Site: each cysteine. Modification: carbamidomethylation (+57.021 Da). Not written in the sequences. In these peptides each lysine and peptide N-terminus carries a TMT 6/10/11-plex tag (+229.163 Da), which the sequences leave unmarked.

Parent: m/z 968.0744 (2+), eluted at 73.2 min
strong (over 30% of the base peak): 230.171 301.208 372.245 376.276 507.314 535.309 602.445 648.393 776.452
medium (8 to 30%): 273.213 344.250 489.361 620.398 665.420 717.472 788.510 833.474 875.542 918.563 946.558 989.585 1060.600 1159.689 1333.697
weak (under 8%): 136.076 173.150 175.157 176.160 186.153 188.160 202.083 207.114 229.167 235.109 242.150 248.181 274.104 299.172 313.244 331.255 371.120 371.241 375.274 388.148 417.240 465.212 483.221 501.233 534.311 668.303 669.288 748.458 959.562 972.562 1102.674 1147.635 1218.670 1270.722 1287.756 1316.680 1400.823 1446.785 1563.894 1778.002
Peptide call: AAYLQGLNSADLLK [99%]
Theoretical neutral mass: 1934.1243 Da | Cleavages seen: 13 of 13 | Species: Mus musculus | Precursor neutral mass: 1934.134 Da | Order not shown by the fragments: none
Identified fragments: 136.076: immonium Y; 202.083: int. NS; 207.114: int. AY-CO; 230.171: cleaved tag; 235.109: int. AY; 242.150: int. LQ; 273.213: a1; 274.104: int. SAD; 299.172: int. LQG; 301.208: b1; 344.250: a2; 372.245: b2; 376.276: y1; 388.148: int. NSAD; 489.361: y2; 507.314: a3; 535.309: b3; 602.445: y3; 620.398: a4; 648.393: b4; 717.472: y4; 748.458: a5; 776.452: b5; 788.510: y5; 833.474: b6; 875.542: y6; 918.563: a7; 946.558: b7; 959.562: precursor-NH3++; 972.562: y7-NH3; 989.585: y7; 1060.600: b8; 1102.674: y8; 1147.635: b9; 1159.689: y9; 1218.670: b10; 1270.722: y10-NH3; 1287.756: y10; 1316.680: b11-NH3; 1333.697: b11; 1400.823: y11; 1446.785: b12; 1563.894: y12

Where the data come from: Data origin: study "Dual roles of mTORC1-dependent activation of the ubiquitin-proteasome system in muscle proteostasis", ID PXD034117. Sample origin: Mus musculus. Sample conditions: material: skeletal muscle. enzyme=trypsin. The instrument was Q Exactive HF.